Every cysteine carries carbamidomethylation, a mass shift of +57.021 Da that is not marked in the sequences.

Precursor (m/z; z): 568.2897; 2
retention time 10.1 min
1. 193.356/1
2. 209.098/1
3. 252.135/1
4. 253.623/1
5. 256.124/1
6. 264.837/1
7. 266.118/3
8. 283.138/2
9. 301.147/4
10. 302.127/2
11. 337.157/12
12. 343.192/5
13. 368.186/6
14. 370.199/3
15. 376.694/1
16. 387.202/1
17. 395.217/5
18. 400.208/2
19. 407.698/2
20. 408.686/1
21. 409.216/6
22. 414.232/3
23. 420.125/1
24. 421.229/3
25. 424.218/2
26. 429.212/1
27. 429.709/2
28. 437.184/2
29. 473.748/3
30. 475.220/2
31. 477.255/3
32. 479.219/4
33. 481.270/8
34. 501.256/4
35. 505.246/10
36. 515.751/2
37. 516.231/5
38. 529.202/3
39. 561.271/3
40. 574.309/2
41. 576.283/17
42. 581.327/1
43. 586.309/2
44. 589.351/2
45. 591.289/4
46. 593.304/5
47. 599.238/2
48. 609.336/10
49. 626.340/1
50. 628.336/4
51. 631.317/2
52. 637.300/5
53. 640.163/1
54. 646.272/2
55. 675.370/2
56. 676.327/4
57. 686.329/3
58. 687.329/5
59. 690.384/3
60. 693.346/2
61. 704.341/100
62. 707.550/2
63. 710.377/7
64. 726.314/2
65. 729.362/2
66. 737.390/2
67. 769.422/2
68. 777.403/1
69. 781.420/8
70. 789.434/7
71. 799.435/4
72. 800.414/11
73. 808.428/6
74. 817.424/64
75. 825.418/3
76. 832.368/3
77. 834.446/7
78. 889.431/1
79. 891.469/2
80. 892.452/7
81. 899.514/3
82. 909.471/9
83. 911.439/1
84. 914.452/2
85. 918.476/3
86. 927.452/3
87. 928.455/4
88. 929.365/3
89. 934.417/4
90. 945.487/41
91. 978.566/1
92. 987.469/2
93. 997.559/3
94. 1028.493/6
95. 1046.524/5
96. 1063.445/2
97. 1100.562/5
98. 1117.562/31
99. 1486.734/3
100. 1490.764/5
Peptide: AHQPAAQIQTA, confident
Calculated monoisotopic mass: 1134.5782 Da
Matched intensity: 54%
Termini: one end was not made by the enzyme
Residues whose order the peaks leave open: A1-H2, P4-A5
Annotation:
b2 209.098
y3-18 301.147
y3-17 302.127
b3 337.157
internal-IQT 343.192
b8-18(2+) 400.208
b8(2+) 409.216
y4-18 414.232
a5 477.255
internal-PAAQI 481.270
b5 505.246
b6 576.283
b7-18 686.329
b7 704.341
y8-18 781.420
a8 789.434
y8 799.435
b8 817.424
y9-18 909.471
b9-17 928.455
b9 945.487
b10 1046.524

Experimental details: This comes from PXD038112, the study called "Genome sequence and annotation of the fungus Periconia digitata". Biological source: Periconia digitata. Sample conditions: strain: Y3 (CNCM I-4278); material: mycelium. Protein digestion was performed with trypsin. Instrument: timsTOF Pro.